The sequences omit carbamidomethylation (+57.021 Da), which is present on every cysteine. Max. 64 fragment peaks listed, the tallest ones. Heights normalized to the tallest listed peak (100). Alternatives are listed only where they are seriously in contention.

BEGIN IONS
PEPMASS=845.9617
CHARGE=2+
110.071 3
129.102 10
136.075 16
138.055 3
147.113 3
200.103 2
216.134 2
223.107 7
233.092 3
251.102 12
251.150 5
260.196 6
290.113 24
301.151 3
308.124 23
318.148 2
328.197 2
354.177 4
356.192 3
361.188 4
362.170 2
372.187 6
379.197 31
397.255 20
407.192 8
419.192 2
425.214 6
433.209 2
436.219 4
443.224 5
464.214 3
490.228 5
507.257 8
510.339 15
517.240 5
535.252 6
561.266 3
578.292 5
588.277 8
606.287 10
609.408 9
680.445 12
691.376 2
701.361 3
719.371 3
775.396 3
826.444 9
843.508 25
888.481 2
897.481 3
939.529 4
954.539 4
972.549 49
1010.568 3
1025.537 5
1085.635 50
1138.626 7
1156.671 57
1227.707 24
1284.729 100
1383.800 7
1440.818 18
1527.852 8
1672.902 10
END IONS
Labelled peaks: 147.113 [y1+] | 260.196 [y2+] | 397.255 [y3+] | 510.339 [y4+] | 609.408 [y5+] | 680.445 [y6+] | 843.508 [y7+] | 972.549 [y8+] | 1085.635 [y9+] | 1156.671 [y10+] | 1227.707 [y11+] | 1284.729 [y12+] | 1383.800 [y13+] | 1440.818 [y14+] | 1527.852 [y15+] | 251.102 [b2+] | 308.124 [b3+] | 407.192 [b4+] | 464.214 [b5+] | 535.252 [b6+] | 606.287 [b7+] | 719.371 [b8+] | 129.102 [y1-H2O+] | 954.539 [y8-H2O+] | 233.092 [b2-H2O+] | 290.113 [b3-H2O+] | 517.240 [b6-H2O+] | 588.277 [b7-H2O+] | 701.361 [b8-H2O+] | 223.107 [a2+] | 379.197 [a4+] | 436.219 [a5+] | 507.257 [a6+] | 578.292 [a7+] | 691.376 [a8+] | 200.103 [internal-GAA] | 251.150 [internal-LH] | 301.151 [internal-SGVG] | 110.071 [imm. H] | 136.075 [imm. Y]
Candidates, best first:
1. YSGVGAAIEYAVLHLK, secure
Modified residues: none | Chemical formula: C79H123N19O22 | Calculated monoisotopic mass: 1689.9090 Da | Explained intensity: 86% | Cleavages seen: 15 of 15 | Precursor neutral mass: 1689.909 Da

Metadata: Sample organism: Nicotiana benthamiana. Recorded for this sample: material: leaf nuclear fractions and isolated Cajal bodies; extract: fluorescence-activated sorted nuclei and particles, crosslink reversed; method: label-free, Orbitrap Exploris 480, top20 HCD; pooled peak list. The proteins were cleaved with trypsin. The peak lists were processed by MaxQuant, which moves fragments of known charge to their 1+ m/z.